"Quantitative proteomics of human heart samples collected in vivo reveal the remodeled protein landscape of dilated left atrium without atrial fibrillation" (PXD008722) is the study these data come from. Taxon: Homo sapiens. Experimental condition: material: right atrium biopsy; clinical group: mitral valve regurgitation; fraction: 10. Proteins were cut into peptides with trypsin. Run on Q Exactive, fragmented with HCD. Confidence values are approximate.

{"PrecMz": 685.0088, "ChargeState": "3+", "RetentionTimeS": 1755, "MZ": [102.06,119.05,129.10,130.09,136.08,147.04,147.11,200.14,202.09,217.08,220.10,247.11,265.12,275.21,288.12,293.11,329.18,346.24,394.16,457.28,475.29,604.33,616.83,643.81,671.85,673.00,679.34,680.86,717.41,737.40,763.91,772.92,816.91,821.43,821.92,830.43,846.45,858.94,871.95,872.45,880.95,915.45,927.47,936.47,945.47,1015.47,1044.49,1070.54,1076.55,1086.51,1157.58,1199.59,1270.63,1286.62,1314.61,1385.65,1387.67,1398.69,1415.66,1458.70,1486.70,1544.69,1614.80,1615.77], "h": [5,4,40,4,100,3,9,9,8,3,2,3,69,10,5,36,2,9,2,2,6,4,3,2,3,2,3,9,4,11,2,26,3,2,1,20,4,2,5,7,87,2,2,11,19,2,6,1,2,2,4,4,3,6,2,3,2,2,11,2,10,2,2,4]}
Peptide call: YETDAIQRTEELEEAKK (confident)
Monoisotopic mass: 2052.0011 Da
Share of listed intensity explained: 84%
Neutral mass: 2052.005 Da
Residues whose order the peaks leave open: T9-E10
Peak annotations:
| m/z | ion |
|---|---|
| 136.08 | imm Y |
| 880.95 | y15++ |
| 265.12 | a2 |
| 129.10 | y1-H2O |
| 293.11 | b2 |
| 772.92 | y13++ |
| 830.43 | y14++ |
| 945.47 | y16++ |
| 936.47 | y16-H2O++ |
| 737.40 | y12++ |
| 275.21 | y2 |
| 147.11 | y1 |
| 200.14 | internal-AK |
| 346.24 | y3 |
| 680.86 | y11++ |
| 872.45 | y15-NH3++ |
| 475.29 | y4 |
| 871.95 | y15-H2O++ |
| 102.06 | imm E |
| 288.12 | internal-TDA |
| 130.09 | y1-NH3 |
| 717.41 | y6 |
| 846.45 | y7 |
| 604.33 | y5 |
| 217.08 | internal-TD |
| 616.83 | y10++ |
| 679.34 | precursor-NH3+++ |
| 671.85 | y11-H2O++ |
| 394.16 | b3 |
| 763.91 | y13-H2O++ |
| 1076.55 | y9 |
| 457.28 | y4-H2O |
| 821.43 | y14-H2O++ |
| 329.18 | internal-EAK |
| 821.92 | y14-NH3++ |